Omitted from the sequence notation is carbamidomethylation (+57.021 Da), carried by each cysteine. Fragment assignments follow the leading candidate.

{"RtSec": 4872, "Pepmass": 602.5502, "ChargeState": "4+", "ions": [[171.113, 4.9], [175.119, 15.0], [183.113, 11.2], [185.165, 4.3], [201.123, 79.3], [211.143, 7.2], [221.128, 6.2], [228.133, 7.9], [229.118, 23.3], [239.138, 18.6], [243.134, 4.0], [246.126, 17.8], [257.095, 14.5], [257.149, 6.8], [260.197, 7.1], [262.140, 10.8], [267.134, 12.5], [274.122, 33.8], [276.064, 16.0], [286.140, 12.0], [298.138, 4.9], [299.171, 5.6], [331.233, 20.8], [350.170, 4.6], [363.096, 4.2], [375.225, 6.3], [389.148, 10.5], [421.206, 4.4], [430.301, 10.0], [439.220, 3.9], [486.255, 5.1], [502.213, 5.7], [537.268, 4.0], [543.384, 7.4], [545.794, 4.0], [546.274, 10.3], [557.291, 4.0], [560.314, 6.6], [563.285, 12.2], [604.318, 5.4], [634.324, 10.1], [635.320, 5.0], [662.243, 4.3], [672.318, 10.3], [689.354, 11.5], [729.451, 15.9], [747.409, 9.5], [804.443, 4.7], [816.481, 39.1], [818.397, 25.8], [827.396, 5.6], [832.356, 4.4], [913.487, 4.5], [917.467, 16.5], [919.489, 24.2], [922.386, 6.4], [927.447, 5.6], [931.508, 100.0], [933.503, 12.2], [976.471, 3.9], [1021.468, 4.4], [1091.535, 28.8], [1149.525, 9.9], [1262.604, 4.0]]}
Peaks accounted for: y1 175.12 | a2 201.12 | internal-GAV 228.13 | b2 229.12 | b3 286.14 | internal-VAQ 299.17 | b11-H2O(2+) 537.27 | b11(2+) 546.27 | y4 560.31 | y5-NH3 672.32 | y5 689.35 | y6 818.40 | y14(2+) 827.40 | y7 917.47 | y17(2+) 976.47 | b11 1091.54 | b13 1262.60
Assignment: DLGAVAQVHAENGDIVEEEQKR
Assignment confidence: almost certain
Could also be: none
Mods: none | Elemental formula: C100H163N31O38 | Calculated mass: 2406.1775 Da | Precursor error: -2.4 ppm | Share of listed intensity explained: 33% | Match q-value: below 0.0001 | Organism: Mus musculus | Measured neutral mass: 2406.172 Da

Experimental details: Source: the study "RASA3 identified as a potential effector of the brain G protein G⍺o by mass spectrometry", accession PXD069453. Organism: Mus musculus. Sample conditions: material: whole brain lysate immunoprecipitate; treatment: anti-Gαo IP, GDP; dose: 100 µM nucleotide; extract: gel plug in-gel tryptic digest. The proteins underwent trypsin digestion. Mass spectrometer: Q Exactive Plus.